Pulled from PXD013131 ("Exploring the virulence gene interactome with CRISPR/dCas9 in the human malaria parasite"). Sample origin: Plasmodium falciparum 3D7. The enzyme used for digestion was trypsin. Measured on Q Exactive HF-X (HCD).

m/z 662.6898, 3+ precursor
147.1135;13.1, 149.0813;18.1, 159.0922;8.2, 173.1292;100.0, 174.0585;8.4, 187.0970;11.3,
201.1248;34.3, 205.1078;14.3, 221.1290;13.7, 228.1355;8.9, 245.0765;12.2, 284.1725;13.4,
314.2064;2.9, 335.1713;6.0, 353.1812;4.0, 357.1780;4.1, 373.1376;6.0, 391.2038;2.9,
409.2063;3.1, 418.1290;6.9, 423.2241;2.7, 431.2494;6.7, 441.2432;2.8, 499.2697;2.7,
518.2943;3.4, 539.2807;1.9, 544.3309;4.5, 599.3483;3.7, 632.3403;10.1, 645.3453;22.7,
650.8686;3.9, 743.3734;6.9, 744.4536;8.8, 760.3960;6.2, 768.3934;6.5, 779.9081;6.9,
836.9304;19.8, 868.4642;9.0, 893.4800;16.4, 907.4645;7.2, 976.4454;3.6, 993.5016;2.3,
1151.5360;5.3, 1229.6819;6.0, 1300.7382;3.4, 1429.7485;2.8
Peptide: SLLNEEADEKLVTLFHK
Confidence: 99%
Other candidates: -
Modified residues: none
Monoisotopic mass: 1985.0470 Da
Protein: DNA mismatch repair protein (PF3D7_0505500, Q8I447)
Neutral mass: 1985.048 Da
Residues the ladder does not order: S1-L2, D8-L11, V12-T13, L14-F15
Peak labels:
y1 147.1135
y2 284.1725
y4 544.3309
y6 744.4536
y10 1229.6819
y11 1300.7382
y11(2+) 650.8686
y12 1429.7485
y13(2+) 779.9081
y14(2+) 836.9304
y15(2+) 893.4800
b2 201.1248
b3 314.2064
b5-H2O 539.2807
a2 173.1292
LN internal 228.1355
DE internal 245.0765
LNE internal 357.1780
NEE internal 373.1376
TLFH internal 499.2697